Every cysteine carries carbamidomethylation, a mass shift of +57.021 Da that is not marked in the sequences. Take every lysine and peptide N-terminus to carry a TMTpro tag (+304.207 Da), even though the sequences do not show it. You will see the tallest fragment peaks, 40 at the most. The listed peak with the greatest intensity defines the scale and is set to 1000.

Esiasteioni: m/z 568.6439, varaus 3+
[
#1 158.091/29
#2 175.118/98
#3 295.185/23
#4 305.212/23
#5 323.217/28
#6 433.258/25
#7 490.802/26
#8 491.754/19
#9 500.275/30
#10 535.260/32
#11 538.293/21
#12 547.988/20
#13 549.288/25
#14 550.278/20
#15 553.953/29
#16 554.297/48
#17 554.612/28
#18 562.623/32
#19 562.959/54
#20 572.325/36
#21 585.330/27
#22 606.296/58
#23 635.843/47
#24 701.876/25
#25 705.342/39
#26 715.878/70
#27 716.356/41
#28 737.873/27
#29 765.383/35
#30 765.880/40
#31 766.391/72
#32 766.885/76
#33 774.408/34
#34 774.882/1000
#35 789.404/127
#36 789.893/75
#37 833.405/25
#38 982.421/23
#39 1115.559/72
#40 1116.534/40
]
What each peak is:
y1-NH3: 158.09
y1: 175.12
b2^2+: 295.19
cleaved tag: 305.21
b6^2+: 500.28
y4: 535.26
y10-H2O^2+: 549.29
prec-NH3^3+: 562.96
b8^2+: 585.33
y5: 606.30
b10^2+: 715.88
y7: 833.41
y10: 1115.56
Best match: QRPGQQVATCVR [very likely]
Modifications: only the fixed ones | Formula: C64[13C]7H123N23[15N]2O21S | Intensity explained: 22% | Cleavages seen: 7 of 11 | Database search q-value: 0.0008 | Source protein: Cold shock domain-containing protein E1 (CSDE1, O75534) | Neutral mass: 1702.910 Da

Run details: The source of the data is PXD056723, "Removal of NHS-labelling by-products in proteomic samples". Organisms in this study: Homo sapiens and Bos taurus. Tryptic digests labelled with TMTpro, quenched/treated with Tris, hydroxylamine or methylamine (or methanol, ammonium hydroxide for protein mix, 3 h); channels pooled and phosphopeptides enriched with magnetic Zr IMAC beads; LC-MS/MS on Orbitrap Ascend. The sample: strain: Expi293; material: cell line tryptic peptides; treatment: Tris quench. Proteolysis: trypsin. Instrument: Orbitrap Ascend, HCD.